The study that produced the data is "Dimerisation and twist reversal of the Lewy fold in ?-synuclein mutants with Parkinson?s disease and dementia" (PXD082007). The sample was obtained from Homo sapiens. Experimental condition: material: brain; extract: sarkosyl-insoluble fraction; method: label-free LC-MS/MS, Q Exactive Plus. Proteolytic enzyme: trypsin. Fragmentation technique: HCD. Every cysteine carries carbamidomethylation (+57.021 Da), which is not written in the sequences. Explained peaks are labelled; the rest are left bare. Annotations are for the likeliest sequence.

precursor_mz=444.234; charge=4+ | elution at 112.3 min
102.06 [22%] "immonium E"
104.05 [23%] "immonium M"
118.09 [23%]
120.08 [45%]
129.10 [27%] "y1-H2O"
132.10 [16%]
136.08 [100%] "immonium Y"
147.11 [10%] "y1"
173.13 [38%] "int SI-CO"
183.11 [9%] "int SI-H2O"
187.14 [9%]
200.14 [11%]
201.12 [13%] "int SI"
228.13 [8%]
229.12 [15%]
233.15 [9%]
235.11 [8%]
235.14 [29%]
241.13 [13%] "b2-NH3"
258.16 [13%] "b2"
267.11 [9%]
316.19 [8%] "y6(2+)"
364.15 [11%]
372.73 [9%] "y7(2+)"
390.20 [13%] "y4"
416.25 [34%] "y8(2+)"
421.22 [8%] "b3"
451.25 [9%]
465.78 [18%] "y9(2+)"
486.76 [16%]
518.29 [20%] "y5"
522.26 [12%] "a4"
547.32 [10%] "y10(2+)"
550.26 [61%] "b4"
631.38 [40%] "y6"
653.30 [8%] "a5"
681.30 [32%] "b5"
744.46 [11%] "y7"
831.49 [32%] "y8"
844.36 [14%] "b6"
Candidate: TRYEMYVSILKEGGK
Probability correct: 99%
PTMs: none
Molecular formula: C79H128N20O24S
Bonds covered: 11 of 14
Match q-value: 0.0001
Source protein: PH and SEC7 domain-containing protein 3 (PSD3, Q9NYI0)
Observed mass: 1772.907 Da
Residues the ladder does not order: T1-R2, E12-G14